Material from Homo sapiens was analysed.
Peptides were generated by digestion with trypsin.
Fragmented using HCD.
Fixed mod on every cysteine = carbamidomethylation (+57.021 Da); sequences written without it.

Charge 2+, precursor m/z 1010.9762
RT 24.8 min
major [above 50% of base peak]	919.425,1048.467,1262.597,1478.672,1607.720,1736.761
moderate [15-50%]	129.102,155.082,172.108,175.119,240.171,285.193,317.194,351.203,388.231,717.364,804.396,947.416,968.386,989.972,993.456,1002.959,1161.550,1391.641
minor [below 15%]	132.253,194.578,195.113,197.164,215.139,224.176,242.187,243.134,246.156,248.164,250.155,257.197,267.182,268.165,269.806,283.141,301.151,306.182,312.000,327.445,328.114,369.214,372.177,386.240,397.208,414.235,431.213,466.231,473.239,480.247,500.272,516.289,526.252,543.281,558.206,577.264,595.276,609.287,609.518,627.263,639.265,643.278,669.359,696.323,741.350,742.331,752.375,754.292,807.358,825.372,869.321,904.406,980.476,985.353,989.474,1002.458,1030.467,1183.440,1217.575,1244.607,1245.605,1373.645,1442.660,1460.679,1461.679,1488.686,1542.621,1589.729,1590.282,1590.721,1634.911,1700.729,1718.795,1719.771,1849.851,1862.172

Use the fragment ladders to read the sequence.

With m/z 1010.9762 and charge 2+, the precursor has a neutral mass of 2019.938 Da.

The y ions, taken from the C-terminus, build up from water plus a proton (19.018):
y1 175.119: +156.101 = R
y2 246.156: +71.037 = A
y3 317.194: +71.038 = A
y4 388.231: +71.037 = A
y5 516.289: +128.058 = Q
y7 717.364: +201.075 = a gap that may be N + S (this step gives no order)
y8 804.396: +87.032 = S
y9 919.425: +115.029 = D
y10 1048.467: +129.042 = E
y11 1161.550: +113.083 = L/I
y12 1262.597: +101.047 = T
y14 1478.672: +216.075 = a gap that may be D + T, or E + S (this step gives no order)
y15 1607.720: +129.048 = E
y16 1736.761: +129.041 = E
y17 1849.851: +113.090 = L/I
The last y ion falls 171.09 short of MH+, which corresponds to K with the terminal +43.01

b ladder as read from the N-terminus, with a proton (1.007) as the base:
b1 172.108: +171.101 = K with the terminal +43.01
b2 285.193: +113.085 = L/I
b3 414.235: +129.042 = E
b4 543.281: +129.046 = E

The steps fix (+43.01)-KLEE{216.075}TLEDS{201.075}QAAAR, where a mass stands for residues that they leave open. I and L are not distinguished.

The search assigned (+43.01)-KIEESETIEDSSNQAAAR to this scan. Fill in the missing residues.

The gap of 216.075 is SE, calculated 216.075.
The gap of 201.075 is SN, calculated 201.075.
Calculated mass 2019.935 Da; observed 2019.938 Da.

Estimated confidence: near certain, 99%
Peak assignments:
ion	m/z
b1	172.108
y1	175.119
internal TI	215.139
internal IE	243.134
y2	246.156
a2	257.197
b2-18	267.182
b2-17	268.165
b2	285.193
y3	317.194
internal IEE	372.177
a3	386.240
y4	388.231
b3-17	397.208
b3	414.235
internal SETI	431.213
y5	516.289
b4-17	526.252
b4	543.281
b10^2	609.287
y7	717.364
b6-18	741.350
b6-17	742.331
y8	804.396
y9	919.425
precursor-17^2	1002.458
precursor-17^2 iso1	1002.959
y10-18	1030.467
y10	1048.467
y11	1161.550
y12	1262.597
y13-18	1373.645
y14	1478.672
y15	1607.720
y16	1736.761
y17	1849.851